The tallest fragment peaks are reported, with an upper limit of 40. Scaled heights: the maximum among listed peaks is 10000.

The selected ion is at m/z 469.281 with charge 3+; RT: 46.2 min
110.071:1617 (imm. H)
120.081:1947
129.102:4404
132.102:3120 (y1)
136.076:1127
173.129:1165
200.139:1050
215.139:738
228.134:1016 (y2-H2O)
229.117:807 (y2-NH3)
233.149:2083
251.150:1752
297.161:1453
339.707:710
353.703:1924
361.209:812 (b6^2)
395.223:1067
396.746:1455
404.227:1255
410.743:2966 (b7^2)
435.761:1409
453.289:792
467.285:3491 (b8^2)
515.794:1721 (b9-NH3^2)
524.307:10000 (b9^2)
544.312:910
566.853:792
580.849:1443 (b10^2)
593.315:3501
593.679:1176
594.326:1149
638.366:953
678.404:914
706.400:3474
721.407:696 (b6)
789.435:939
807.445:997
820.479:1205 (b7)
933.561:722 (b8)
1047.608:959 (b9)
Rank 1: KGIRHEVININL (0.99)
Calculated mass: 1404.8201 Da
Share of listed intensity explained: 44%
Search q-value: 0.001
Neutral mass: 1404.821 Da
Residues whose order the peaks leave open: K1-E6

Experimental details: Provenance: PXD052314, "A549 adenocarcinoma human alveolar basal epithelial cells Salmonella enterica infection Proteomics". The study covers Escherichia coli and Homo sapiens. Sample details: strain: A549; material: cells. The peptides were analyzed without enzymatic digestion. Acquired on Orbitrap Exploris 480 with HCD.